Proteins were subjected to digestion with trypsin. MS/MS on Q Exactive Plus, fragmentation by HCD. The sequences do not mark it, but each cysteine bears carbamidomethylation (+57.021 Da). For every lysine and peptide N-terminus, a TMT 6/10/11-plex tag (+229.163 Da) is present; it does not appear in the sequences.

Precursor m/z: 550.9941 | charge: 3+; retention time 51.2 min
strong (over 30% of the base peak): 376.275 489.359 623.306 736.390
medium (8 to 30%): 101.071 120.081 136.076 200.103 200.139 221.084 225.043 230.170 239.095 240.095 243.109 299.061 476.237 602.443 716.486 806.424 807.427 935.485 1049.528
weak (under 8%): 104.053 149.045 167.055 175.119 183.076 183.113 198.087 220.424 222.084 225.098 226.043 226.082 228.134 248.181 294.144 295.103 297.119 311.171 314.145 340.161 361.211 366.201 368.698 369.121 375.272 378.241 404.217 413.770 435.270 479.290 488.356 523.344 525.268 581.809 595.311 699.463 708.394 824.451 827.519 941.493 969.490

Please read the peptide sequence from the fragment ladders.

The neutral mass is 1649.960 Da for the 3+ precursor at m/z 550.9941.

The y ions, taken from the C-terminus, build up from water plus a proton (19.018):
y1 376.275: +357.257 = K(+229.16)
y2 489.359: +113.084 = L/I
y3 602.443: +113.084 = L/I
y4 716.486: +114.043 = N
What is left from the last y ion to MH+: 934.48 = a gap (residues unknown)

From the N-terminus, the b series, with one proton (1.007) as its origin:
b1 361.211: +360.204 = M with the terminal +229.16
b2 476.237: +115.026 = D
b3 623.306: +147.069 = F
b4 736.390: +113.084 = L/I
b5 807.427: +71.037 = A
b6 935.485: +128.058 = Q
b7 1049.528: +114.043 = N
Spacing between the final b ion and MH+ minus water: 583.43 = a gap (residues unknown)

The matched peptide is MDFIAQNIIK, calculated mass 1649.958 Da. Telling L from I takes more than these masses.

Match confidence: 99%
Fragment matches: 489.359 y2 | 376.275 y1 | 736.390 b4 | 623.306 b3 | 807.427 b5 | 200.103 int(AQ) | 476.237 b2 | 230.170 intact tag | 602.443 y3 | 935.485 b6 | 716.486 y4 | 120.081 Imm-F | 1049.528 b7 | 101.071 Imm-Q | 200.139 int(NI-CO) | 243.109 int(QN) | 104.053 Imm-M | 314.145 int(AQN) | 708.394 a4 | 228.134 int(NI) | 827.519 y5-NH3 | 595.311 a3 | 361.211 b1 | 699.463 y4-NH3